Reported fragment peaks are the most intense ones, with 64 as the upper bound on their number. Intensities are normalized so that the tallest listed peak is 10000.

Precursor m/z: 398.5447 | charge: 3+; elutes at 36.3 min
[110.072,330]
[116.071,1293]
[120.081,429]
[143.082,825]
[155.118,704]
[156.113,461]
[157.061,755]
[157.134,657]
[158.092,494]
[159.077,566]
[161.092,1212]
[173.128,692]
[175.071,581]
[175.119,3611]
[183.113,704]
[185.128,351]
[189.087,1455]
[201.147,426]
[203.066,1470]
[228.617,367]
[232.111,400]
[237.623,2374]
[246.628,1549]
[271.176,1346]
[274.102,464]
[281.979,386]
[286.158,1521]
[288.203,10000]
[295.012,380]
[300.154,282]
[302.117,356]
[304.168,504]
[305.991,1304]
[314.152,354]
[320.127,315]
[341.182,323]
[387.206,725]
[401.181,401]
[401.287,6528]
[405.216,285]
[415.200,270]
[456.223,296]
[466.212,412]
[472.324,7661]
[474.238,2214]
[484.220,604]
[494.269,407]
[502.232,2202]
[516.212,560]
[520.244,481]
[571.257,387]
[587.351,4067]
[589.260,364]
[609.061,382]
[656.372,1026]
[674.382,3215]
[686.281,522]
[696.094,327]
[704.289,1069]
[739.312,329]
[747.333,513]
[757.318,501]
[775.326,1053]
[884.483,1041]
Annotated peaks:
- y(1) +R, 175.12
- y(2) +L, 288.20
- y(3) +I, 401.29
- y(3) 2+, 201.15
- y(4) +A, 472.32
- y(5) +D, 587.35
- y(6) +S, 674.38
- b(2) +ST, 189.09
- b(3) +M, 320.13
- b(5) +TV, 520.24
- y(1)-NH3, 158.09
- y(2)-NH3, 271.18
- y(6)-H2O, 656.37
- y(9)-H2O 2+, 494.27
- b(3)-H2O, 302.12
- b(5)-H2O, 502.23
- b(6)-H2O, 589.26
- b(7)-H2O, 704.29
- b(8)-H2O, 775.33
- a(2), 161.09
- int(AI-CO), 157.13
- int(SD-CO), 175.07
- int(AI), 185.13
- int(SD), 203.07
- int(SDA), 274.10
- int(DAI), 300.15
Proposed sequence: STMTVSDAILR
Match probability: 0.99
Runners-up: nothing close
Mods: none
Molecular formula: C49H88N14O18S
Precursor mass error: +0.1 ppm
Share of listed intensity explained: 66%
Cleavages seen: 8 of 10
Taxon: Homo sapiens
Measured neutral mass: 1192.612 Da
Order not fixed by the main ion series: S1-T2, T4-V5

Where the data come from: Material from Homo sapiens was analysed. Cleavage enzyme: trypsin. The method of fragmentation was HCD.